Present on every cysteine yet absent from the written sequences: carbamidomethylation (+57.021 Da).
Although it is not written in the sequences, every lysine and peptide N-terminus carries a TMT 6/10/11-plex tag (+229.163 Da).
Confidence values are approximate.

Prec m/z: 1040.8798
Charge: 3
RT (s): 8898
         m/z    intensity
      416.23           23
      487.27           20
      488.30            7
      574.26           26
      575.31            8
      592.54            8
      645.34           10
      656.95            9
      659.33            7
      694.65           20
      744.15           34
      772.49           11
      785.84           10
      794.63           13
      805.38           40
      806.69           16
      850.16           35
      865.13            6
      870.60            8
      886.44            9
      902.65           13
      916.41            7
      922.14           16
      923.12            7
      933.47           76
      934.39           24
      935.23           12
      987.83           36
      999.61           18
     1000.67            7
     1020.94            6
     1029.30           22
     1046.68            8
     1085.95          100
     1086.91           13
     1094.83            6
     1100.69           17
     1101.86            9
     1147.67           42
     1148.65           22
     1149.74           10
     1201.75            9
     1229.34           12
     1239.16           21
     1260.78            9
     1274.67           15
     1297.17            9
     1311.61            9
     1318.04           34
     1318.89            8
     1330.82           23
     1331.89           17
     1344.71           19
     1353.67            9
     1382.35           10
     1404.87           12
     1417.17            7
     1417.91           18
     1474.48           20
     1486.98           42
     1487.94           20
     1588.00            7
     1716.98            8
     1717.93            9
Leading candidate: GLCVLNLTTEGVTESGITIQCASAGALR
Certainty: 99%
Modifications: only the fixed ones; Precursor mass error: +0.6 ppm; Observed mass: 3119.618 Da
Fragment annotation: y4 (416.23), y5 (487.27), y5 13C (488.30), y6 (574.26), y6 13C (575.31), y7 (645.34), b12^2+ (744.15), b5 (772.49), b13^2+ (794.63), y8 (805.38), b14-H2O^2+ (850.16), b6 (886.44), b15^2+ (902.65), y9-NH3 (916.41), b16-H2O^2+ (922.14), y9 (933.47), y9 13C (934.39), b17^2+ (987.83), b7 (999.61), b7 13C (1000.67), b18-H2O^2+ (1029.30), y10 (1046.68), b19-H2O^2+ (1085.95), b19^2+ (1094.83), b8 (1100.69), b8 13C (1101.86), y11 (1147.67), y11 13C (1148.65), b9 (1201.75), y12 (1260.78), b23^2+ (1318.04), b10 (1330.82), b10 13C (1331.89), b24^2+ (1353.67), y14 (1404.87), b26^2+ (1417.17), y27^2+ (1417.91), b12 (1486.98), b12 13C (1487.94), b13 (1588.00), b14 (1716.98), b14 13C (1717.93)

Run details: Source species: Paratrimastix pyriformis. Proteolytic enzyme: trypsin. The fragmentation method was CID, and the measurements were made on Orbitrap Fusion. MS2 resolution: low (0.5 m/z tolerance).